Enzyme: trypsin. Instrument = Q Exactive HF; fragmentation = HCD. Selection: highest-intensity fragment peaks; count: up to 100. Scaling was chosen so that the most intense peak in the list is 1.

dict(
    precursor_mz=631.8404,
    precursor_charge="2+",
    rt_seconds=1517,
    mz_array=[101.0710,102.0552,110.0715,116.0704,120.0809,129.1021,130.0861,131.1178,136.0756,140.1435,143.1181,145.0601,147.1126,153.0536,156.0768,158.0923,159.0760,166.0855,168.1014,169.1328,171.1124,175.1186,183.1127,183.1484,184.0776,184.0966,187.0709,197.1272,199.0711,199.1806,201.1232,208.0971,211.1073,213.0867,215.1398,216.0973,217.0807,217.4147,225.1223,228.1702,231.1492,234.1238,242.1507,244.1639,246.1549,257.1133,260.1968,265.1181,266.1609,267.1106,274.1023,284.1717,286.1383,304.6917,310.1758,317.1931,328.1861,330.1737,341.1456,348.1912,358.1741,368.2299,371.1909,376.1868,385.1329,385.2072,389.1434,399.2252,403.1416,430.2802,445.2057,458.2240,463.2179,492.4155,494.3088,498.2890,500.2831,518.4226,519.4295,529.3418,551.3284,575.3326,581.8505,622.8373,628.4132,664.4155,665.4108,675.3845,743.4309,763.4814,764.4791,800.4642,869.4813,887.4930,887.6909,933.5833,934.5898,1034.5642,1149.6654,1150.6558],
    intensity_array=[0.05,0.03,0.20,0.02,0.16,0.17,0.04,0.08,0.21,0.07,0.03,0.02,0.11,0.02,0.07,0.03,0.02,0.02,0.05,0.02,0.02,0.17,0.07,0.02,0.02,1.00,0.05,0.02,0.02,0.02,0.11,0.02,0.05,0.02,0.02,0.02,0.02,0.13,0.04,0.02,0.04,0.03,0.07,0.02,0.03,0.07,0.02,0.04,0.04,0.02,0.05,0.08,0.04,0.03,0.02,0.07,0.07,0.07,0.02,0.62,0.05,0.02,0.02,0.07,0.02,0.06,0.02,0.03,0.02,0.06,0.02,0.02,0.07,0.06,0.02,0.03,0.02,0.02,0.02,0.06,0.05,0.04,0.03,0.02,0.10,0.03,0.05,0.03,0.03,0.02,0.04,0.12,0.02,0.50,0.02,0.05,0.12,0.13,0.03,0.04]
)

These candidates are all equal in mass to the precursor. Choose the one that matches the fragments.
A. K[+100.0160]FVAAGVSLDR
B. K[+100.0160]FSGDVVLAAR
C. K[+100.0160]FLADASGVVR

B, that is, K[+100.0160]FSGDVVLAAR.

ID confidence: 99%
Fragment matches: {"120.0809": "imm F", "158.0923": "y1-17", "175.1186": "y1", "201.1232": "a1", "246.1549": "y2", "317.1931": "y3", "348.1912": "a2", "358.1741": "b2-18", "371.1909": "int GDVV", "376.1868": "b2", "430.2802": "y4", "445.2057": "b3-18", "463.2179": "b3", "529.3418": "y5", "622.8373": "prec-18^2", "628.4132": "y6", "743.4309": "y7", "800.4642": "y8", "869.4813": "y9-18", "887.4930": "y9", "1034.5642": "y10"}